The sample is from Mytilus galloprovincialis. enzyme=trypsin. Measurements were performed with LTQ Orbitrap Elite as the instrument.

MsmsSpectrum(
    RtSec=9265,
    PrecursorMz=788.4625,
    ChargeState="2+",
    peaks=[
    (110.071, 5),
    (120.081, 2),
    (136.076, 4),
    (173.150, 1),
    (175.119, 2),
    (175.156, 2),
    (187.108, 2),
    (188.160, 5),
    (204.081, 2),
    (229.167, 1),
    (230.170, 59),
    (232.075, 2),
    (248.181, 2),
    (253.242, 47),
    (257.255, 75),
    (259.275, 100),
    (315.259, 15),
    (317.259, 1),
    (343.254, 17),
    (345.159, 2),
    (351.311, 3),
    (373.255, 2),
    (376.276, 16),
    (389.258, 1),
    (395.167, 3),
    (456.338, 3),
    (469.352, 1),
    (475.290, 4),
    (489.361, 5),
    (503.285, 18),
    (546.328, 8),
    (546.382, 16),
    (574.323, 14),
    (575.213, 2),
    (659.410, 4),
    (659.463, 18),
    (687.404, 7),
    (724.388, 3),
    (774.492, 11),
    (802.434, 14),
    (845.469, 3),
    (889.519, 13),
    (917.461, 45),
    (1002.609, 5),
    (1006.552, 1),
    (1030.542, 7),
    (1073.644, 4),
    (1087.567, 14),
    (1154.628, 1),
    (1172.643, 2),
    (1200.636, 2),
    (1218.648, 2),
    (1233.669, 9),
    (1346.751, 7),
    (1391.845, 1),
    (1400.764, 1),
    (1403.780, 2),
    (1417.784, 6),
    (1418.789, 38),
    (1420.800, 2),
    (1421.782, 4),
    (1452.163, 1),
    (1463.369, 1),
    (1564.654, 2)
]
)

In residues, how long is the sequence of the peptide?
The peptide is 10 residues long.

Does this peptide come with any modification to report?
Yes. What should be reported: a TMT 6/10/11-plex tag on the N-terminus, carbamidomethylation on C2 and a TMT 6/10/11-plex tag on K10.

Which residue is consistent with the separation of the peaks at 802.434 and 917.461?
The gap comes to 115.027. The residue that fits is aspartate (D), residue mass 115.027.

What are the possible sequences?
1) (tmt)-LC(cam)AIDDIGLK(tmt), 0.99

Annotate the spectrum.
- 230.170: whole tag
- 315.259: a1
- 343.254: b1
- 345.159: int C(cam)AI
- 376.276: y1
- 475.290: a2
- 489.361: y2
- 503.285: b2
- 546.328: a3
- 546.382: y3
- 574.323: b3
- 659.410: a4
- 659.463: y4
- 687.404: b4
- 774.492: y5
- 802.434: b5
- 889.519: y6
- 917.461: b6
- 1002.609: y7
- 1030.542: b7
- 1073.644: y8
- 1087.567: b8
- 1233.669: y9

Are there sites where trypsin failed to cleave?
No, none.

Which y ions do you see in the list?
y1, y2, y3, y4, y5, y6, y7, y8 and y9.

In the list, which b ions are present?
b1, b2, b3, b4, b5, b6, b7 and b8.